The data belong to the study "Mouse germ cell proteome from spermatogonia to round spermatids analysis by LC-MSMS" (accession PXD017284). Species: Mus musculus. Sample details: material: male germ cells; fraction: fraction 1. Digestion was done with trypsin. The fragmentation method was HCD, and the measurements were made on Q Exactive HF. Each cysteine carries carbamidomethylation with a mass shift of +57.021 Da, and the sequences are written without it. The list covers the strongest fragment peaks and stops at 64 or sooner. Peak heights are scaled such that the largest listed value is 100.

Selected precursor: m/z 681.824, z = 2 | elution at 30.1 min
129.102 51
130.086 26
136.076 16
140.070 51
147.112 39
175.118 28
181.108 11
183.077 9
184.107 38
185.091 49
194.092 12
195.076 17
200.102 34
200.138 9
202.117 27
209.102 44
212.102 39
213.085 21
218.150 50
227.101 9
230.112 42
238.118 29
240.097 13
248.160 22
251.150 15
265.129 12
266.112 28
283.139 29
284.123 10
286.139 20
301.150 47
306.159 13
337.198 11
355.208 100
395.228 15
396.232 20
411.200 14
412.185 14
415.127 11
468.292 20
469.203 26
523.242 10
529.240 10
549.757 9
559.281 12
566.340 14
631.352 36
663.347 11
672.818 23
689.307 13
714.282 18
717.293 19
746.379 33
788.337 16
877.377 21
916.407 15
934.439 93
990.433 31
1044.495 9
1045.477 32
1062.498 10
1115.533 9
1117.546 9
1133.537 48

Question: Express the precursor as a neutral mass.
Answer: Neutral mass = 2 × (m/z − 1.00728) = 1361.633 Da.

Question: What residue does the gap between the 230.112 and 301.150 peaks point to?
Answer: The step is 71.038; alanine (A) has residue mass 71.037 and matches it.

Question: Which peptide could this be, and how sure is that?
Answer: QTAQGMDYLHAK
Conf.: 99%

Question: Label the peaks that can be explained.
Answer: 147.112 -> y1 | 218.150 -> y2 | 355.208 -> y3 | 468.292 -> y4 | 631.352 -> y5 | 746.379 -> y6 | 934.439 -> y8 | 1062.498 -> y9 | 1133.537 -> y10 | 230.112 -> b2 | 301.150 -> b3 | 129.102 -> y1-H2O | 130.086 -> y1-NH3 | 200.138 -> y2-H2O | 337.198 -> y3-H2O | 1044.495 -> y9-H2O | 1045.477 -> y9-NH3 | 523.242 -> y9-NH3 2+ | 1115.533 -> y10-H2O | 212.102 -> b2-H2O | 213.085 -> b2-NH3 | 283.139 -> b3-H2O | 284.123 -> b3-NH3 | 411.200 -> b4-H2O | 412.185 -> b4-NH3 | 469.203 -> b5-NH3 | 714.282 -> b7-H2O | 990.433 -> b9-H2O | 202.117 -> a2 | 672.818 -> precursor-H2O 2+ | 181.108 -> internal-HA-CO | 200.102 -> internal-AQ | 209.102 -> internal-HA | 251.150 -> internal-LH | 529.240 -> internal-DYLH | 136.076 -> Imm-Y

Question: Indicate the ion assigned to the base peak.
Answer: The peak at m/z 355.208 comes from y3, that is, the last 3 residues (HAK), charge 1+.

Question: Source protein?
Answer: Serine/threonine-protein kinase A-Raf (Araf, P04627), residues 410 to 421 (not unique: other genes encoding it, 2).

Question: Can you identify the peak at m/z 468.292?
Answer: The ion at m/z 468.292 is y4, corresponding to the last 4 residues (LHAK), charge 1+.